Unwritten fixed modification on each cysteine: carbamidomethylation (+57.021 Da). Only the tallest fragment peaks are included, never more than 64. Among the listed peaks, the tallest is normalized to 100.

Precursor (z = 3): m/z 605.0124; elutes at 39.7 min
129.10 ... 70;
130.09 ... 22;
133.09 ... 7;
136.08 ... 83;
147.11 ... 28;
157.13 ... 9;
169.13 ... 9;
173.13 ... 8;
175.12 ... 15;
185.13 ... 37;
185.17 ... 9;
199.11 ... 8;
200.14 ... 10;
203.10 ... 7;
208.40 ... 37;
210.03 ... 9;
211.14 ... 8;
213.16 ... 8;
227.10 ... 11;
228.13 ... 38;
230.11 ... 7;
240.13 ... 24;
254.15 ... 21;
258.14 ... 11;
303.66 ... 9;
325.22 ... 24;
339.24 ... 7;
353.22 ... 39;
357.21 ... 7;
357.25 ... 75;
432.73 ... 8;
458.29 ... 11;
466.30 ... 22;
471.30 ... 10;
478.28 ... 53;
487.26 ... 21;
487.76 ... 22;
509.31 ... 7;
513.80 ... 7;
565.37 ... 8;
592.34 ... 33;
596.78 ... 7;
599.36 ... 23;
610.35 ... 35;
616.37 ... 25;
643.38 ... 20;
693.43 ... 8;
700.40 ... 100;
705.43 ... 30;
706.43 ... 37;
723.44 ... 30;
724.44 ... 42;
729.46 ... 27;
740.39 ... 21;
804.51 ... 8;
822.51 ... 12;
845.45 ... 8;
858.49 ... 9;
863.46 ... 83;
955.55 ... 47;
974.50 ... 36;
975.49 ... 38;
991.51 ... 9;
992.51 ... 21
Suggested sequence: EKPVGVIVQYGGQTPLK
Probability correct: 99%
PTMs: none
Chemical formula: C83H137N21O24
Monoisotopic mass: 1812.0145 Da
Precursor error: +0.5 ppm
Share of listed intensity explained: 64%
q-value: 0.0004
Fragment assignments: y1-H2O 129.10; y1-NH3 130.09; imm(Y) 136.08; y1 147.11; int. VI-CO 185.17; int. TP 199.11; int. VQ-CO 200.14; int. PL 211.14; int. VI 213.16; int. VQ 228.13; int. QT 230.11; b2-H2O 240.13; int. PVG 254.15; b2 258.14; int. KPV 325.22; y3-H2O 339.24; b7-H2O 2+ 353.22; y3 357.25; y4 458.29; int. PVGVI 466.30; y9-H2O 2+ 487.26; y9-H2O 2+ M+1 487.76; int. PVGVIV 565.37; b6-H2O 592.34; b6 610.35; y6 643.38; y7 700.40; b7-H2O 705.43; b7 723.44; b8-H2O 804.51; b8 822.51; y8-H2O 845.45; y8 863.46; y9-NH3 974.50; y9 991.51

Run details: Sample species: Burkholderia sp. H5.7(2011). The sample: strain: SRS-46; genome: SAMN08567954; material: cells; treatment: uranyl nitrate; dose: 1000 µM uranium; time: 1 day; medium: 4 M medium with 0.04% yeast extract. The proteins underwent trypsin digestion. The instrument used was Q Exactive.